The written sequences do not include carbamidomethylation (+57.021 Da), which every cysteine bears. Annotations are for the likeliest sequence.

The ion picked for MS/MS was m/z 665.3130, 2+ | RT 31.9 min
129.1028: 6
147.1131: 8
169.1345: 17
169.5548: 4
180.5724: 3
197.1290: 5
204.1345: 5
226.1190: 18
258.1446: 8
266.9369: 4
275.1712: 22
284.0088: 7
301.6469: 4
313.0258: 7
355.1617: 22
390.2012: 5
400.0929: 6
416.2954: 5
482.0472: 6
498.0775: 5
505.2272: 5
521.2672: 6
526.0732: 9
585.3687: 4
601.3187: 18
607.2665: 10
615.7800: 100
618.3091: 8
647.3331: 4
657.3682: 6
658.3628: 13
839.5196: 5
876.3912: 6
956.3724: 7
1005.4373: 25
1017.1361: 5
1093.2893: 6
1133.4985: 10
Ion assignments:
- 147.1131: y1 +K
- 275.1712: y2 +Q
- 390.2012: y3 +D
- 505.2272: y4 +D
- 618.3091: y5 +L
- 876.3912: y7 +EE
- 1005.4373: y8 +E
- 1133.4985: y9 +Q
- 615.7800: y10++ +P
- 197.1290: b2 +VP
- 129.1028: y1-H2O
- 258.1446: y2-NH3
- 607.2665: y10-NH3++
- 169.1345: a2
- 226.1190: PQ internal
- 355.1617: PQE internal
Candidates:
1) VPQEEELDDQK - very strong
Modified residues: none
Elemental formula: C55H88N14O24
Calculated mass: 1328.6096 Da
Precursor error: +1.4 ppm
Matched intensity: 67%
Species: Homo sapiens

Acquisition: Taxonomy: Homo sapiens. Fragmentation method: HCD.